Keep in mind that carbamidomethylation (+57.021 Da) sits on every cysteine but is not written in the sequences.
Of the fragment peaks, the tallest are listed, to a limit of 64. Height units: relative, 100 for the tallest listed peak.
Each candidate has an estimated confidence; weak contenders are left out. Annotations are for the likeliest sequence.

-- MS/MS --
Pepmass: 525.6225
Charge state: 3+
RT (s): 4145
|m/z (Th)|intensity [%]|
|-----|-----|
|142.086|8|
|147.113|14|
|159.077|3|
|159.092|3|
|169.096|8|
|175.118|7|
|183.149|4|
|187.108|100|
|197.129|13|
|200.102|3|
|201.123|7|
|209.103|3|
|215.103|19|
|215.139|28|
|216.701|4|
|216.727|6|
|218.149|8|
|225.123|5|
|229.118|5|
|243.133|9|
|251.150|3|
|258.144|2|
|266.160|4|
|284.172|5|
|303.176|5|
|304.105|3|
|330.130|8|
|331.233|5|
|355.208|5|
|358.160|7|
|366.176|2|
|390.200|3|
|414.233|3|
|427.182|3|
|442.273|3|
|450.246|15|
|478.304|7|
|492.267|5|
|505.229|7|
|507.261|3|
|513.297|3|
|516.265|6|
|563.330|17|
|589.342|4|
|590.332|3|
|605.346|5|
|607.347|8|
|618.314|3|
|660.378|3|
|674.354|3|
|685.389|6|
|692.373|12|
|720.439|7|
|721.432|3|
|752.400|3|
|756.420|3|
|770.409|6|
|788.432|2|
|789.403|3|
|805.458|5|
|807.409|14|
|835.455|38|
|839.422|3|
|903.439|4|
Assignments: 175.118 [y1], 197.129 [b2-H2O], 215.139 [b2], 303.176 [y2], 390.200 [internal-ELF], 414.233 [b4], 450.246 [y3], 513.297 [b5], 563.330 [y4], 674.354 [y5-H2O], 692.373 [y5], 752.400 [b7-H2O], 770.409 [b7], 788.432 [y6-NH3], 805.458 [y6]
Match: LTAQVEQLELFQR (0.99)
Mods: none | Calculated monoisotopic mass: 1573.8464 Da | Mass error: -0.5 ppm | Intensity explained: 24% | From protein: Nuclear mitotic apparatus protein 1 (NUMA1, A0ABI0P0E9) | Position in protein: 1532-1544 | Taxon: Bos taurus | Measured neutral mass: 1573.846 Da | Order not fixed by the main ion series: L1-T2, A3-Q4, E6-Q7
Apparently also in the isolation window: DVDLEFLAK (2+), giving 147.113 [y1], 215.103 [b2], 218.149 [y2], 330.130 [b3], 331.233 [y3], 478.304 [y4], 607.347 [y5], 835.455 [y7]

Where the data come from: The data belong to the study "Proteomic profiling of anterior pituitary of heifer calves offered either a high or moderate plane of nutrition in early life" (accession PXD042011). This one is from Bos taurus. Experimental condition: material: anterior pituitary; time: 21 weeks of age. The proteins were cleaved with trypsin. The instrument in this experiment was Q Exactive HF; ions were fragmented by HCD.